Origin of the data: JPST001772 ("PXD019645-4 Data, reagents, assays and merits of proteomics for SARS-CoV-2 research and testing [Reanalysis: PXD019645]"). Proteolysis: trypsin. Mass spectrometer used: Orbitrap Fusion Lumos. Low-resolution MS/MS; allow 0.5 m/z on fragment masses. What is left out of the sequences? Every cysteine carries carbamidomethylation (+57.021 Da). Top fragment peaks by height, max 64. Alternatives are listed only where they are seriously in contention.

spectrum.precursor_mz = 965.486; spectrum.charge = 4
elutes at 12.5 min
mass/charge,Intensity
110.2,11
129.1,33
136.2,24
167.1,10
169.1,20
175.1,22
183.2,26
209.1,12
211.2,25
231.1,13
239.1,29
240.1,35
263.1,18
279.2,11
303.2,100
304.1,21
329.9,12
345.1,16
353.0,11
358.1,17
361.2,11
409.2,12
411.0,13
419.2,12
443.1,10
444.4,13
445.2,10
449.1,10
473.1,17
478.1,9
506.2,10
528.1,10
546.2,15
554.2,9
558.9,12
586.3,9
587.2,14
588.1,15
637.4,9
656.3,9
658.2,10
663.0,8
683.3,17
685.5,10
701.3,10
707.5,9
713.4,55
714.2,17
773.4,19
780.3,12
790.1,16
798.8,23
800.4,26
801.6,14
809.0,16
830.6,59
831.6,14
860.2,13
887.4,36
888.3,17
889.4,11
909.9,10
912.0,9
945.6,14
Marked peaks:
mz,ion
110.2,imm H
129.1,b2++
136.2,imm Y
175.1,y1
239.1,b2-H2O
240.1,b2-NH3
303.2,y2
444.4,y8++
683.3,b6-NH3
713.4,y6
714.2,y6 iso1
800.4,y7
801.6,y7 iso1
830.6,y15++
887.4,y8
888.3,y8 iso1
912.0,b16++
What it could be:
  QKTENVFVDEPLIHATTYIPLM[Oxidation]DNADSSPVVDKR (90%)
Modifications: oxidation on M22; Monoisotopic mass: 3857.9146 Da; Intensity explained: 45%; Backbone bonds with an ion: 8 of 33; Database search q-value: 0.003; Precursor neutral mass: 3857.915 Da